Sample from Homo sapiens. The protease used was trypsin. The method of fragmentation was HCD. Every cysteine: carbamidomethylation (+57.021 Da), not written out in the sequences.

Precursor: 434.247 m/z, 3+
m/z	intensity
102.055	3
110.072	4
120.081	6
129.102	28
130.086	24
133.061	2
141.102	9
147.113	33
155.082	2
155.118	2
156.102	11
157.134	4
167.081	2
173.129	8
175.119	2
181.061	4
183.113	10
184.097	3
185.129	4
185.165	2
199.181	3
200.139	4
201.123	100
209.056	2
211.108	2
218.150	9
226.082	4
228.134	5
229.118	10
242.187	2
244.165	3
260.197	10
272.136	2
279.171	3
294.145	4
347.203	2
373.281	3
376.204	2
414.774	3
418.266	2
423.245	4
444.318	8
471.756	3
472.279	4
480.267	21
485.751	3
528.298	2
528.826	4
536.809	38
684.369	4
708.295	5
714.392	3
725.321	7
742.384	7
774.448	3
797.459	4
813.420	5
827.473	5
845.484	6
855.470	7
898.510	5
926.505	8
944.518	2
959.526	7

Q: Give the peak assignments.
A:
147.113  y1 +K
218.150  y2 +A
418.266  y4 +SL
774.448  y7 +ARE
845.484  y8 +A
423.245  y8++
959.526  y9 +N
480.267  y9++
536.809  y10++ +I
229.118  b2 +DI
485.751  b9++
129.102  y1-H2O
130.086  y1-NH3
200.139  y2-H2O
827.473  y8-H2O
471.756  y9-NH3++
528.298  y10-NH3++
211.108  b2-H2O
201.123  a2
157.134  int(LA-CO)
185.129  int(LA)
228.134  int(IN)
102.055  immonium E

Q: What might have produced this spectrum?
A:
1. DIINAARESLAK: confident, 99%

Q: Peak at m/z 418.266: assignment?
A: The signal at m/z 418.266 is annotated y4: the last 4 residues (SLAK), charge 1+.

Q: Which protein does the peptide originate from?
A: Selenocysteine lyase (SCLY, Q96I15), residues 73 to 84.